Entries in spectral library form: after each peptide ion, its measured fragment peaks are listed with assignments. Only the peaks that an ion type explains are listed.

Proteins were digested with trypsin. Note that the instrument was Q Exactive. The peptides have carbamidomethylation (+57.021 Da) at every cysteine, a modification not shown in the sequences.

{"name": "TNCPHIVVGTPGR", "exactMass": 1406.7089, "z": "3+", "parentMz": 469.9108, "masses": [110.072, 112.087, 133.043, 175.119, 199.071, 216.098, 258.145, 312.167, 329.193, 395.150, 487.263, 586.331, 685.400, 798.484], "heights": [59, 19, 31, 79, 24, 47, 19, 39, 69, 28, 92, 96, 100, 53], "ann": ["imm H", "imm R-NH3", "imm C(cam)", "y1", "b2-NH3", "b2", "internal VGT", "y3-NH3", "y3", "internal CPH", "y5", "y6", "y7", "y8"]}
Probability correct: 99%

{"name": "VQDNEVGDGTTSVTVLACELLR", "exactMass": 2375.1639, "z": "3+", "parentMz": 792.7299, "masses": [173.129, 175.119, 183.113, 201.123, 211.108, 228.135, 244.093, 288.203, 359.119, 458.188, 569.220, 586.247, 685.319, 690.362, 761.398, 874.482, 973.549, 1074.599, 1260.690], "heights": [26, 59, 13, 28, 12, 28, 13, 30, 9, 7, 10, 27, 9, 46, 100, 76, 40, 78, 8], "ann": ["internal VT-CO", "y1", "internal VT-H2O", "internal VT", "b2-NH3", "b2", "internal QD", "y2", "internal DNE", "internal DNEV", "b5-NH3", "b5", "b6", "y5", "y6", "y7", "y8", "y9", "y11"]}
Probability correct: 99%